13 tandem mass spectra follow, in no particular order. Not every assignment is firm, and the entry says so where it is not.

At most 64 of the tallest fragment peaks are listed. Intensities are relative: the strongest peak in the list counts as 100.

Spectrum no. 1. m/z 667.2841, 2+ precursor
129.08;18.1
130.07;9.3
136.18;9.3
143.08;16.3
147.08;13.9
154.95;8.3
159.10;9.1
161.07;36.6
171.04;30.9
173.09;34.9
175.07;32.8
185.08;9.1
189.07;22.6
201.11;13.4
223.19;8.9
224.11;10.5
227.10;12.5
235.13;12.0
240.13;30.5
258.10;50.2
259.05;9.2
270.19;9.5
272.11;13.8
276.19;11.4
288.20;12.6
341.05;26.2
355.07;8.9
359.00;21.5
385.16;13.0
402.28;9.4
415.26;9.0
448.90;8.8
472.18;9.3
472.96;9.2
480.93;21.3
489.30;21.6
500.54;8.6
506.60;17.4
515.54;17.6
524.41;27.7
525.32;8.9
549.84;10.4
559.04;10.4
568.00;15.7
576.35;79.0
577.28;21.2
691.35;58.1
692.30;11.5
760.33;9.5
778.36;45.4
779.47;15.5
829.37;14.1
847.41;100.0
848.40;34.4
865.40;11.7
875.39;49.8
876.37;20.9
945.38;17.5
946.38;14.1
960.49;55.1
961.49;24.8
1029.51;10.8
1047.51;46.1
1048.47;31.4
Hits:
1. TSSLS(ph)SDSSNLR (confidence 0.85)
2. TSSLSS(ph)DSSNLR (confidence 0.15)
Molecular formula: C48H85N16O26P; Calculated monoisotopic mass: 1332.5559 Da; Organism: Mus musculus
What each peak is under the best match: 161.07 -> a2 | 171.04 -> b2-H2O | 175.07 -> y1 | 189.07 -> b2 | 258.10 -> b3-H2O | 270.19 -> y2-H2O | 276.19 -> b3 | 288.20 -> y2 | 402.28 -> y3 | 480.93 -> y9-H3PO4++ | 489.30 -> y4 | 524.41 -> y10-H3PO4++ | 576.35 -> y5 | 577.28 -> y5 isotope | 691.35 -> y6 | 692.30 -> y6 isotope | 760.33 -> y7-H2O | 778.36 -> y7 | 779.47 -> y7 isotope | 847.41 -> y8-H3PO4 | 848.40 -> y8-H3PO4 isotope | 945.38 -> y8 | 960.49 -> y9-H3PO4 | 961.49 -> y9-H3PO4 isotope | 1047.51 -> y10-H3PO4 | 1048.47 -> y10-H3PO4 isotope

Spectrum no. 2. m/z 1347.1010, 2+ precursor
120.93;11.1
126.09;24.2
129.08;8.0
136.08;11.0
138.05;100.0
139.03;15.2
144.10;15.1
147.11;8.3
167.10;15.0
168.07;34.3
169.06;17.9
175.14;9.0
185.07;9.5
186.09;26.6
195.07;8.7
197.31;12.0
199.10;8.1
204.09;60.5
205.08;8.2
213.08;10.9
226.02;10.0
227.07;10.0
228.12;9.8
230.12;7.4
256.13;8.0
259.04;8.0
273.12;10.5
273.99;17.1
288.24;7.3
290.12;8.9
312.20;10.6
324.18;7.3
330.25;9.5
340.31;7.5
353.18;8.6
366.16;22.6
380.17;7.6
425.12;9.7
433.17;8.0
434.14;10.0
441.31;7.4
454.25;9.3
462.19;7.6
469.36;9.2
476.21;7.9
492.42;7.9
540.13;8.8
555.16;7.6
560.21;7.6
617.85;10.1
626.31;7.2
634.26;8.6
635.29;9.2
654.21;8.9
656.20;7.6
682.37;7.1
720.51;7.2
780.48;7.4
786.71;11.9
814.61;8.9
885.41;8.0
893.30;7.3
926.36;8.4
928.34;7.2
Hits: unidentified

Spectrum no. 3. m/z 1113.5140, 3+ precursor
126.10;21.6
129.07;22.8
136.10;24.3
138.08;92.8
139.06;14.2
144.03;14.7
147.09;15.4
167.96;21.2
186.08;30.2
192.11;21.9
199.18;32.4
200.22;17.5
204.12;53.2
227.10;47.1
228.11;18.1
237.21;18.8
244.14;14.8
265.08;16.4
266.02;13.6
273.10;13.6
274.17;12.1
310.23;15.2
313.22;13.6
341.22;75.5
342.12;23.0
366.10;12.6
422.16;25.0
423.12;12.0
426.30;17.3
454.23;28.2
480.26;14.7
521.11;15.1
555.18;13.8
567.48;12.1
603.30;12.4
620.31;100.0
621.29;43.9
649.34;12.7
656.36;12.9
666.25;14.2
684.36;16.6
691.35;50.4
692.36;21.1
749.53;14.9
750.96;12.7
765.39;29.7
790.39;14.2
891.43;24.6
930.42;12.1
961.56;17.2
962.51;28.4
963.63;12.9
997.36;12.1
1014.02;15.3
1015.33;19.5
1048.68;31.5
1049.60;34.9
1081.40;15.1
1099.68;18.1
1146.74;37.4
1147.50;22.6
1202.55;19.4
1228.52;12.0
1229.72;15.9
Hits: no peptide assigned

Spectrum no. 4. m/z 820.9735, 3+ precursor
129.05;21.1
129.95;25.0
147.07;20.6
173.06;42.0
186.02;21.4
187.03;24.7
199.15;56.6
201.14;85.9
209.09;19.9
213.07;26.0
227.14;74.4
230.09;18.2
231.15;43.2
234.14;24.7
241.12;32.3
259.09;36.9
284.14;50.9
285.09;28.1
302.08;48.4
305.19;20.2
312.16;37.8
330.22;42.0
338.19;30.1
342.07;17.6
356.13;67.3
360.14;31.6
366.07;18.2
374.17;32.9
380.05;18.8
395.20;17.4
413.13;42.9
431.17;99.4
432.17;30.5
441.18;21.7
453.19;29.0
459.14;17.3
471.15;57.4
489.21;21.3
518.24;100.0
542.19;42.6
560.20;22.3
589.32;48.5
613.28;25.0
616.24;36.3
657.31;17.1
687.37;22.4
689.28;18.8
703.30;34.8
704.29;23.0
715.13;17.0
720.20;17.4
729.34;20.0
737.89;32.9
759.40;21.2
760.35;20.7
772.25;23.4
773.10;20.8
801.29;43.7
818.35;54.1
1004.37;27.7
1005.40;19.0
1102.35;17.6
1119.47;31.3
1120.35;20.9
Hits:
1. AETEEAEEPEEDGEDNASGS(ph)ASK (confidence 0.85)
2. AETEEAEEPEEDGEDNAS(ph)GSASK (confidence 0.10)
Molecular formula: C92H142N25O52P; Calculated monoisotopic mass: 2459.8973 Da; Organism: Mus musculus
What each peak is under the best match: 129.05 -> y1-H2O | 147.07 -> y1 | 173.06 -> a2 | 201.14 -> b2 | 234.14 -> y2 | 284.14 -> b3-H2O | 302.08 -> b3 | 305.19 -> y3 | 374.17 -> y4-H3PO4 | 413.13 -> b4-H2O | 431.17 -> b4 or y5-H3PO4 | 518.24 -> y6-H3PO4 | 542.19 -> b5-H2O | 560.20 -> b5 | 589.32 -> y7-H3PO4 | 613.28 -> b6-H2O | 616.24 -> y6 | 687.37 -> y7 | 689.28 -> y14-H3PO4++ | 703.30 -> y8-H3PO4 | 729.34 -> y14-H2O++ | 801.29 -> y8 | 818.35 -> y9-H3PO4 | 1004.37 -> y11-H3PO4 | 1005.40 -> y11-H3PO4 isotope | 1102.35 -> y11

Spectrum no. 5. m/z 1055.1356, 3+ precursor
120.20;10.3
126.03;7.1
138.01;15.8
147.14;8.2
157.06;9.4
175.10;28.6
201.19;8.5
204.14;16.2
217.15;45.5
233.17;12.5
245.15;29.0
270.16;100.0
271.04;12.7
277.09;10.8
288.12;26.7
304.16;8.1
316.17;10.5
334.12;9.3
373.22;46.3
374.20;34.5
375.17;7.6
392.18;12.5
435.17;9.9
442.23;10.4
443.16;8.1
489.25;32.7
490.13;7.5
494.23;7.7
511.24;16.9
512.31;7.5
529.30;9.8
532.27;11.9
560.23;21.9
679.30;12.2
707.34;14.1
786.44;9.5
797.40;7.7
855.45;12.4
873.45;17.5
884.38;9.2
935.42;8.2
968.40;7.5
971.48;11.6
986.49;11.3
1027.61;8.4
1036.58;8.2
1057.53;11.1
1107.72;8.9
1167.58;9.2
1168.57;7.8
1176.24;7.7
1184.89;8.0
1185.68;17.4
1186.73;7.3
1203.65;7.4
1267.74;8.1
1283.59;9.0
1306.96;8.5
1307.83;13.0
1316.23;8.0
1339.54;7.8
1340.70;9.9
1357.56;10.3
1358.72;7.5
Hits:
1. SSLFPFEDAFLDDSHGDQALSSGLSS(ph)PTR (confidence 0.80)
2. SSLFPFEDAFLDDSHGDQALSSGLS(ph)SPTR (confidence 0.15)
Organism: Mus musculus
What each peak is under the best match: 120.20 -> immonium F | 147.14 -> a2 | 157.06 -> b2-H2O or y1-H2O | 175.10 -> y1 or b2 | 270.16 -> b3-H2O | 288.12 -> b3 | 373.22 -> y3 | 435.17 -> b4 | 442.23 -> y4-H3PO4 | 494.23 -> y10-H3PO4++ | 529.30 -> y5-H3PO4 | 532.27 -> b5 | 679.30 -> b6 | 786.44 -> y8-H3PO4 or b14++ | 797.40 -> y7 | 873.45 -> y9-H3PO4 | 884.38 -> y8 | 971.48 -> y9 | 986.49 -> y10-H3PO4 | 1036.58 -> y20-H3PO4++ | 1057.53 -> y11-H3PO4 | 1185.68 -> y12-H3PO4 | 1186.73 -> y12-H3PO4 isotope | 1203.65 -> b23-H2O++ | 1267.74 -> y24-H3PO4++ | 1283.59 -> y12 | 1316.23 -> y25-H3PO4++

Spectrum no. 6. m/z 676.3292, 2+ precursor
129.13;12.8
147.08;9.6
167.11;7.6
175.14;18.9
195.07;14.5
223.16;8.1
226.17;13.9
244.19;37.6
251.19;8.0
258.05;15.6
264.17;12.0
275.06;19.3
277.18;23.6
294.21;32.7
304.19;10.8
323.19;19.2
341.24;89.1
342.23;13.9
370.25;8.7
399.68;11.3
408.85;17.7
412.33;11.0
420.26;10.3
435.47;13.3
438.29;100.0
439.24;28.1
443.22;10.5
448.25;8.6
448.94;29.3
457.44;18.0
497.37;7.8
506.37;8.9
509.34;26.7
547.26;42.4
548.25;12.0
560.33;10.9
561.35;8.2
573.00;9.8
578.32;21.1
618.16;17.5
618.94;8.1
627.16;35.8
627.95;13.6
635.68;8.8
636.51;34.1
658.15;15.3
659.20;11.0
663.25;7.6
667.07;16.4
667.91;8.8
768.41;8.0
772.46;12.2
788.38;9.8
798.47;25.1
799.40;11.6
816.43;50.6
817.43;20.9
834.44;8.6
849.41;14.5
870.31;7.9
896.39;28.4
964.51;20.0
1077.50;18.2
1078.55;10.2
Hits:
1. HRPSSPAT(ph)PPPK (confidence 0.80)
2. HRPSS(ph)PATPPPK (confidence 0.15)
Organism: Mus musculus
What each peak is under the best match: 129.13 -> y1-H2O | 147.08 -> y1 | 226.17 -> y2-H2O | 244.19 -> y2 | 277.18 -> b2-NH3 | 294.21 -> b2 | 323.19 -> y3-H2O | 341.24 -> y3 | 408.85 -> b8-H3PO4++ | 420.26 -> y4-H2O | 438.29 -> y4 | 439.24 -> y4 isotope | 497.37 -> b9-H2O++ | 547.26 -> b5-H2O | 627.16 -> precursor-H3PO4++ | 816.43 -> b8-H3PO4 | 817.43 -> b8-H3PO4 isotope | 896.39 -> b8-H2O

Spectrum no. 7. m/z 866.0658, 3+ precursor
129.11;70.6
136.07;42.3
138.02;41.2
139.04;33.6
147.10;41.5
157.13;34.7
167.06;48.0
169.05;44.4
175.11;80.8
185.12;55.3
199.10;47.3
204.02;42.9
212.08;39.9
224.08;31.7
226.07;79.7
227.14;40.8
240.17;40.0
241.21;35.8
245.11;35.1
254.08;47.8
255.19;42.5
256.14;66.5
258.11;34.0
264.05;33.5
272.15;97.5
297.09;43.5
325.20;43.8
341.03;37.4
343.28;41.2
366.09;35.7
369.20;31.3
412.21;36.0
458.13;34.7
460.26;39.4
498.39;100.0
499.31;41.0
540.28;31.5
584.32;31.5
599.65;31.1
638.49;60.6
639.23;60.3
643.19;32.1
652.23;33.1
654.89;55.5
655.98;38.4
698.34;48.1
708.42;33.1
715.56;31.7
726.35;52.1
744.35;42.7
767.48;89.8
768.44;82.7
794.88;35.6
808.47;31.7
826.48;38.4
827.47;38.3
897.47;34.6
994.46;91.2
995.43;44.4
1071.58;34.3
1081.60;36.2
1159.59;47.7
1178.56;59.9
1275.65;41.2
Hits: none found

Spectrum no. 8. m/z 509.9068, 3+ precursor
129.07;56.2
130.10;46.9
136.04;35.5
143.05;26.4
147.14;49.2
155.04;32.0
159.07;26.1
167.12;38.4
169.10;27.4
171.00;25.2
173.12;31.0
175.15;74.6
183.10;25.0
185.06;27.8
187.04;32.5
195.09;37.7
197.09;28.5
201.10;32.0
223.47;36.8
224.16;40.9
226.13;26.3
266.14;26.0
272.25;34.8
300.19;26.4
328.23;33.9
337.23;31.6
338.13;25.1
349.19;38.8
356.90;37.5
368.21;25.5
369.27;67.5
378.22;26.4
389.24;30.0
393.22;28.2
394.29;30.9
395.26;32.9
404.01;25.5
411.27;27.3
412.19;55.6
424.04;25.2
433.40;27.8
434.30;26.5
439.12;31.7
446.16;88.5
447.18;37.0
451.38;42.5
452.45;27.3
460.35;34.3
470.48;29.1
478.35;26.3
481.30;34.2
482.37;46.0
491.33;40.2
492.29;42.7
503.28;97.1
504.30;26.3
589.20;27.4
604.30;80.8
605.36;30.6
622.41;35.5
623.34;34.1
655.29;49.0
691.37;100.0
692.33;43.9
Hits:
1. ATS(ph)PSTLVSTGPSSR (confidence 0.60)
2. ATSPS(ph)TLVSTGPSSR (confidence 0.20)
3. ATSPST(ph)LVSTGPSSR (confidence 0.15)
Organism: Mus musculus
What each peak is under the best match: 173.12 -> b2 | 175.15 -> y1 | 349.19 -> y3 | 446.16 -> y4 | 447.18 -> y4 isotope | 503.28 -> y5 | 504.30 -> y5 isotope | 604.30 -> y6 | 605.36 -> y6 isotope | 691.37 -> y7 | 692.33 -> y7 isotope

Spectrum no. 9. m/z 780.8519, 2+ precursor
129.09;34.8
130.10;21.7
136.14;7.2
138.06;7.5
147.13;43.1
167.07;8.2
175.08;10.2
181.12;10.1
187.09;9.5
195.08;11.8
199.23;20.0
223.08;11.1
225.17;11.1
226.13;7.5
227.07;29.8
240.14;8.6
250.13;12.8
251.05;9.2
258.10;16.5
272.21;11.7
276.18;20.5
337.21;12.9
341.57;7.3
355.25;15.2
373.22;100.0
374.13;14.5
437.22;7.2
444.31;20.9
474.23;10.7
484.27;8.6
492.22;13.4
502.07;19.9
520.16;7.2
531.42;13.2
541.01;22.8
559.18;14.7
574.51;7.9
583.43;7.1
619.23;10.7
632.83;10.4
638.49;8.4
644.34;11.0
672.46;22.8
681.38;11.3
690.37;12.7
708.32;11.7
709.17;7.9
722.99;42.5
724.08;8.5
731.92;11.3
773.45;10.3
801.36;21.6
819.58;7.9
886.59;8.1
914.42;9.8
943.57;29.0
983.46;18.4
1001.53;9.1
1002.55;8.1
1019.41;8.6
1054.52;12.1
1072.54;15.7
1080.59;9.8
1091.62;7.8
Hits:
1. ES(ph)PSHGLELSAPEK (confidence 0.95)
2. ESPS(ph)HGLELSAPEK (confidence 0.05)
Molecular formula: C63H102N17O27P; Calculated monoisotopic mass: 1559.6869 Da; Organism: Mus musculus
What each peak is under the best match: 129.09 -> y1-H2O | 147.13 -> y1 | 199.23 -> b2-H3PO4 | 276.18 -> y2 | 355.25 -> y3-H2O | 373.22 -> y3 | 374.13 -> y3 isotope | 444.31 -> y4 | 520.16 -> b5-H3PO4 | 531.42 -> y5 | 541.01 -> y10++ | 632.83 -> y12++ | 644.34 -> y6 | 690.37 -> b7-H3PO4 | 731.92 -> precursor-H3PO4++ | 773.45 -> y7 | 819.58 -> b8-H3PO4 | 886.59 -> y8 | 943.57 -> y9 | 1080.59 -> y10

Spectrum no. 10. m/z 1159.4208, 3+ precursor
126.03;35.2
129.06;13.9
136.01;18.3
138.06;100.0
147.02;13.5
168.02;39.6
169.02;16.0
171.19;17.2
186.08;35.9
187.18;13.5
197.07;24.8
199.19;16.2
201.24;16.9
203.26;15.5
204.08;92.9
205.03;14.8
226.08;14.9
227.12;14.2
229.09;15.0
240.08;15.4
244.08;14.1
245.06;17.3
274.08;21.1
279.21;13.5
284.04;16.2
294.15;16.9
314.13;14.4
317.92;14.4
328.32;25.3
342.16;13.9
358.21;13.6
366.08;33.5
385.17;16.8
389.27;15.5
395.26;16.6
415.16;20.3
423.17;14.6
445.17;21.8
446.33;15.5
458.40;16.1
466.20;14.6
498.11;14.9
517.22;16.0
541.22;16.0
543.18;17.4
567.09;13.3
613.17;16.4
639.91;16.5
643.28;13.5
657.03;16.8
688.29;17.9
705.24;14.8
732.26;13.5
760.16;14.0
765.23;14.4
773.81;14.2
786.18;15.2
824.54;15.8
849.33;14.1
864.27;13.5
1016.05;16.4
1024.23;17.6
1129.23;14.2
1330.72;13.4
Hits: unassigned

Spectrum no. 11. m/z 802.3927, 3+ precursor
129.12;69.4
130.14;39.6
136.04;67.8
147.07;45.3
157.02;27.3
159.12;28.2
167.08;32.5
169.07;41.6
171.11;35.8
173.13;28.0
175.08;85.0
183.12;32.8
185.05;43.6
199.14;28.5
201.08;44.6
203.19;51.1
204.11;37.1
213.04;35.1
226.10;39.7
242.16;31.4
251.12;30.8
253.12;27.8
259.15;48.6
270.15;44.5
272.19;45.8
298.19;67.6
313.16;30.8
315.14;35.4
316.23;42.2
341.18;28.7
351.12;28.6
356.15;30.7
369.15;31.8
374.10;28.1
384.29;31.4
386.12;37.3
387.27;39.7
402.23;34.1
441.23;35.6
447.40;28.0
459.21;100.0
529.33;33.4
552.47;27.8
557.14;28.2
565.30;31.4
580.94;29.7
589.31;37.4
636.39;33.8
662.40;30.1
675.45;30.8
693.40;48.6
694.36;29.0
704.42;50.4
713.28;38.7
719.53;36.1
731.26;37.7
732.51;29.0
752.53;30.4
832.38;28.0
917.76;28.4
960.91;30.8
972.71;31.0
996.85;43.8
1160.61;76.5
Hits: no confident match

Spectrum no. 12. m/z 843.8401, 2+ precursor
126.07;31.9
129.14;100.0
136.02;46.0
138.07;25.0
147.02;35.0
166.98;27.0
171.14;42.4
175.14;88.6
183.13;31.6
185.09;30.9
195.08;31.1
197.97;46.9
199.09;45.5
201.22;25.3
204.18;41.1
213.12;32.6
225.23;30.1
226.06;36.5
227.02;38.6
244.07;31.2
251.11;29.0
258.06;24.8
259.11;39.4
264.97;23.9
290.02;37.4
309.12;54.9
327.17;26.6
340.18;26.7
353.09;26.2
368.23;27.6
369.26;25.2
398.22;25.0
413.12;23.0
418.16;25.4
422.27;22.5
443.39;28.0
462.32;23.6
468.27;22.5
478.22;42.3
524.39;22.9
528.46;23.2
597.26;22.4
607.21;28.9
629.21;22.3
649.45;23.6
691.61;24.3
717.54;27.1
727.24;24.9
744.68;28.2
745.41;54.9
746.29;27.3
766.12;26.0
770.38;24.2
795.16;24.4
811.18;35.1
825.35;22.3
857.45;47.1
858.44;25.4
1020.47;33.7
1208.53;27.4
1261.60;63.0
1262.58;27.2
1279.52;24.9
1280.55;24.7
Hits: not identified

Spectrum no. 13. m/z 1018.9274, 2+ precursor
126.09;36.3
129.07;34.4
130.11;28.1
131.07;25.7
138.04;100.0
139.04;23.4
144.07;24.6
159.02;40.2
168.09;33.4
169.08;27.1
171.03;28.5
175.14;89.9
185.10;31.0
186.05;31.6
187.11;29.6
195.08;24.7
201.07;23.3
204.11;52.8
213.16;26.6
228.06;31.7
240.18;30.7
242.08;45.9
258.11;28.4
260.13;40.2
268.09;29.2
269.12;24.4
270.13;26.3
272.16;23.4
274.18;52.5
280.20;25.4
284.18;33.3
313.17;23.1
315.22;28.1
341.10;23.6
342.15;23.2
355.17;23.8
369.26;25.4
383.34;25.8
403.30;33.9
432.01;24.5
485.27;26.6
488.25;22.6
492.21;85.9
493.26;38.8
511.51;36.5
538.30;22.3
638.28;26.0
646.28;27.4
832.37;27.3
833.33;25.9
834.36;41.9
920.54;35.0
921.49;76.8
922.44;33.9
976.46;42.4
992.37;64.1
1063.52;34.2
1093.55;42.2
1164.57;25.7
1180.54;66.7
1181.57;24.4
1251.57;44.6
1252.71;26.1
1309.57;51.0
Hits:
1. SATLS(ph)STESTASGMQDEVR (confidence 0.55)
2. SATLSS(ph)TESTASGMQDEVR (confidence 0.30)
3. SATLSST(ph)ESTASGMQDEVR (confidence 0.10)
Organism: Mus musculus
What each peak is under the best match: 159.02 -> b2 | 175.14 -> y1 | 242.08 -> b3-H2O | 260.13 -> b3 | 274.18 -> y2 | 355.17 -> b4-H2O | 403.30 -> y3 | 538.30 -> y10-H2O++ | 646.28 -> y5 | 834.36 -> y7 | 921.49 -> y8 | 922.44 -> y8 isotope | 992.37 -> y9 | 1093.55 -> y10 | 1180.54 -> y11 | 1181.57 -> y11 isotope | 1309.57 -> y12

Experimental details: The sample was obtained from Mus musculus. Instrument = Orbitrap Fusion Lumos. The fragment scans are low resolution (about ±0.5 m/z).